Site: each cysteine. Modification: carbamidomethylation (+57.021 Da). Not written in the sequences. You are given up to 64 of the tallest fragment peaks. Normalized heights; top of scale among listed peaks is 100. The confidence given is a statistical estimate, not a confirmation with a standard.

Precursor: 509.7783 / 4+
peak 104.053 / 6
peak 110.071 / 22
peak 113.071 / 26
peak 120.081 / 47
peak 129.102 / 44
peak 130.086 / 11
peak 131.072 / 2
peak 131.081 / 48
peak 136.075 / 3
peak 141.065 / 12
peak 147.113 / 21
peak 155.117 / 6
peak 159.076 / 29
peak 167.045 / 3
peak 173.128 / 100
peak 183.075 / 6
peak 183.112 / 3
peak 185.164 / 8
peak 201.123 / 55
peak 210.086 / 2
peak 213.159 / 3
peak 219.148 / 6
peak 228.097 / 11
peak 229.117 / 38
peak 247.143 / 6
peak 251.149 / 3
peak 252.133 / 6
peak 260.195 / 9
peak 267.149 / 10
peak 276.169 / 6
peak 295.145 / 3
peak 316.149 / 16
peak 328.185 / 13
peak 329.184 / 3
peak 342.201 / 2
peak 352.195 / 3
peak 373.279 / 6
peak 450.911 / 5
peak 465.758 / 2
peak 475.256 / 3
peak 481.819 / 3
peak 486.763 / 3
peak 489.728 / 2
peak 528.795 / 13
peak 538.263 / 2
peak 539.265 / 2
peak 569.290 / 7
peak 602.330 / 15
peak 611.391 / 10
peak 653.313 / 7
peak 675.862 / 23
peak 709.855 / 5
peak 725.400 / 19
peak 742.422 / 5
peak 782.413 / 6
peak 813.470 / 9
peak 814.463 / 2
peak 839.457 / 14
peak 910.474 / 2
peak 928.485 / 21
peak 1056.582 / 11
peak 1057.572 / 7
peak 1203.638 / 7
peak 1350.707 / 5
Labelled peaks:
147.113,y1
260.195,y2
373.279,y3
611.391,y5
742.422,y6
813.470,y7
928.485,y8
1056.582,y9
528.795,y9++
1203.638,y10
602.330,y10++
1350.707,y11
675.862,y11++
450.911,y11+++
725.400,y12++
839.457,y14++
159.076,b2
129.102,y1-H2O
130.086,y1-NH3
910.474,y8-H2O
141.065,b2-H2O
228.097,b3-H2O
569.290,b6-H2O
131.081,a2
173.128,SL-CO internal
183.112,SL-H2O internal
185.164,LV-CO internal
201.123,SL internal
213.159,LV internal
219.148,VF-CO internal
229.117,LD internal
247.143,VF internal
251.149,HL internal
267.149,FF-CO internal
276.169,FK internal
295.145,FF internal
316.149,SLD internal
328.185,DLV internal
342.201,LDL internal
352.195,THL internal
475.256,DLVF internal
538.263,FFKD internal
104.053,Imm-M
110.071,Imm-H
120.081,Imm-F
Interpretation: GTSLDLVFFKDAMTHLIK
Conf.: high
Modified residues: none | Elemental formula: C94H150N22O26S | Calculated monoisotopic mass: 2035.0812 Da | Residues the ladder does not order: G1-T2, S3-L4, D5-L6, T14-H15

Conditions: Source organism: Homo sapiens. Sample details: material: ejaculated spermatozoa. Protease for the digest: trypsin. The method of fragmentation was HCD.